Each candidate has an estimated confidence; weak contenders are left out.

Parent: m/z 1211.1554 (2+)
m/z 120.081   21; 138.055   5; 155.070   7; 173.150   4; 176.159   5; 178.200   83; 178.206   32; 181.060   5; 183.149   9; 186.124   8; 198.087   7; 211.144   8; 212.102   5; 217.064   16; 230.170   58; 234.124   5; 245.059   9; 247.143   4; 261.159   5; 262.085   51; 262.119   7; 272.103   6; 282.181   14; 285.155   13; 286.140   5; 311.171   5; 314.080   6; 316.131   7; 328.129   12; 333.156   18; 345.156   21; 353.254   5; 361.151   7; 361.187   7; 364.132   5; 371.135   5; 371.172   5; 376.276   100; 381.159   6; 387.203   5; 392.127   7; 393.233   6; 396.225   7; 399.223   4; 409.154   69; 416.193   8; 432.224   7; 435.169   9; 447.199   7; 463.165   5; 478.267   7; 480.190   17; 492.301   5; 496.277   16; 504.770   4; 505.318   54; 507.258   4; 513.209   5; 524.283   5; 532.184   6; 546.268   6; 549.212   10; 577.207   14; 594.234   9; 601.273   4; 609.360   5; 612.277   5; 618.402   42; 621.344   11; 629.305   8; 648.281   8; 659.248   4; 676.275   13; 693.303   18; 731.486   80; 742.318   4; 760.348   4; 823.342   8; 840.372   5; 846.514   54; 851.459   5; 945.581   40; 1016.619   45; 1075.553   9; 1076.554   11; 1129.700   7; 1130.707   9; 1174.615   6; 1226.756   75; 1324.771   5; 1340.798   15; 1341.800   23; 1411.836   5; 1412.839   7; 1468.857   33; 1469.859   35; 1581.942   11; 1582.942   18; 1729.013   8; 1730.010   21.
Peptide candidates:
* M[+15.9949]NFANVFIGANPLAVDLLEK[+229.1629] (0.99)
Modified residues: oxidation on M1 and a TMT 6/10/11-plex tag on K20; Formula: C108[13C]4H178N25[15N]O31S; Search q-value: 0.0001; Protein's organism: Mus musculus
Matched peaks: 376.276: y1, 505.318: y2, 618.402: y3, 731.486: y4, 846.514: y5, 945.581: y6, 1016.619: y7, 1129.700: y8, 1226.756: y9, 1340.798: y10, 1411.836: y11, 1468.857: y12, 1581.942: y13, 1729.013: y14, 262.085: b2, 409.154: b3, 480.190: b4, 594.234: b5, 693.303: b6, 840.372: b7, 198.087: b2-CH4SO, 245.059: b2-NH3, 345.156: b3-CH4SO, 392.127: b3-NH3, 416.193: b4-CH4SO, 463.165: b4-NH3, 577.207: b5-NH3, 629.305: b6-CH4SO, 676.275: b6-NH3, 823.342: b7-NH3, 381.159: a3, 183.149: internal PL-CO, 211.144: internal PL, 212.102: internal NP, 234.124: internal NF-CO, 247.143: internal VF, 261.159: internal FI, 262.119: internal NF, 282.181: internal PLA, 285.155: internal ANV, 286.140: internal AVD, 333.156: internal NFA, 361.187: internal NVF, 396.225: internal ANPL, 399.223: internal LAVD, 432.224: internal FANV, 447.199: internal NFAN, 496.277: internal PLAVD, 609.360: internal PLAVDL, 120.081: imm F, 230.170: tag ion, 1130.707: y8 isotope, 1341.800: y10 isotope, 1412.839: y11 isotope, 1469.859: y12 isotope, 1582.942: y13 isotope

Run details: Material from Mus musculus was analysed. Experimental condition: run type: fraction series; material: liver; genotype: Hlcs floxed; time: 24 h fasted; tmt mix: eGFP-injected control and iCre-injected Hlcs liver knockout; fraction: 8. Digestion was done with trypsin. For these measurements the instrument was Orbitrap Fusion Lumos and fragmentation was done by HCD.